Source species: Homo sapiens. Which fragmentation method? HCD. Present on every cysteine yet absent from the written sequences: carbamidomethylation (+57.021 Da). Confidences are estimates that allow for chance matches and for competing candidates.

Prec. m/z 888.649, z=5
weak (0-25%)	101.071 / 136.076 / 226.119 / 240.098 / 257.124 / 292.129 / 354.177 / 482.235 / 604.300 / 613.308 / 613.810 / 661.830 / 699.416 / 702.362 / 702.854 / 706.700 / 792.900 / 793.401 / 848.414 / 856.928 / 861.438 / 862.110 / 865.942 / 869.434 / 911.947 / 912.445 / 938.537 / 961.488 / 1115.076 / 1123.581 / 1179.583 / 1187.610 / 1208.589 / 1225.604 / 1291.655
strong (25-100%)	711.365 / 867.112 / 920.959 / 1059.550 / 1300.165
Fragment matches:
| m/z | ion |
|---|---|
| 699.42 | y6 |
| 938.54 | y9 |
| 961.49 | y18++ |
| 1059.55 | y20++ |
| 706.70 | y20+++ |
| 1123.58 | y21++ |
| 1187.61 | y22++ |
| 1300.17 | y24++ |
| 867.11 | y24+++ |
| 257.12 | b2 |
| 482.24 | b4 |
| 869.43 | b7 |
| 1225.60 | b11 |
| 613.31 | b11++ |
| 661.83 | b12++ |
| 711.37 | b13++ |
| 792.90 | b14++ |
| 856.93 | b15++ |
| 920.96 | b16++ |
| 1115.08 | y21-NH3++ |
| 1291.66 | y24-NH3++ |
| 240.10 | b2-NH3 |
| 1208.59 | b11-NH3 |
| 604.30 | b11-H2O++ |
| 702.36 | b13-H2O++ |
| 702.85 | b13-NH3++ |
| 848.41 | b15-NH3++ |
| 911.95 | b16-H2O++ |
| 912.45 | b16-NH3++ |
| 101.07 | a1 |
| 226.12 | QP internal |
| 292.13 | YQ internal |
| 354.18 | QQP internal |
| 136.08 | Y immonium |
| 613.81 | b11++ iso1 |
| 793.40 | b14++ iso1 |
Rank 1: QQQPHHIPTSAPVYQQPQQQPVAQSYGGYKEPAAPVSIQR, 0.90
Mods: none
Chemical formula: C197H300N58O60
Backbone bonds with an ion: 15 of 39
Protein match: LIM and SH3 domain protein 1 (LASP1, Q14847)
Position in protein: 158-197
Precursor neutral mass: 4438.209 Da